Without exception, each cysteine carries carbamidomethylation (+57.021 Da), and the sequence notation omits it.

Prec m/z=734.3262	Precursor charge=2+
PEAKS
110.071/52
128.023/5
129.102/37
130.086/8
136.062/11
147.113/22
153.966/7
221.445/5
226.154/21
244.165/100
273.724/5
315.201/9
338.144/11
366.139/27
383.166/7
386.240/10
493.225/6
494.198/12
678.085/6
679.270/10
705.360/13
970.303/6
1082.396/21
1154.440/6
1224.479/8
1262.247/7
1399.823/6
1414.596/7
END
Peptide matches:
  [+42.0106]-ADHQGQSSNDAAPK (firm, 99%)
Formula: C58H90N20O25
Backbone bonds with an ion: 7 of 13
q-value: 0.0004
Protein match: MAP kinase kinase (mek-1, Q7RYZ6)
Location: 2-15
Precursor neutral mass: 1466.638 Da
Fragment ions: H immonium 110.071, y1-H2O 129.102, y1-NH3 130.086, y1 147.113, y2-H2O 226.154, y2 244.165, y3 315.201, a3 338.144, b3 366.139, y4 386.240, b4 494.198, b6 679.270, b10 1082.396, b12 1224.479

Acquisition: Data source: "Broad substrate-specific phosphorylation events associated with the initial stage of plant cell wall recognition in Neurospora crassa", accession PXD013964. The material is from Neurospora crassa. Recorded for this sample: strain: FGSC 2489; genotype: wild type; medium: Vogel's salts, pre-grown on 2% sucrose; treatment: glucomannodextrins; dose: 2 mM; time: 2 minute. The proteins had been digested by trypsin. Run on Q Exactive.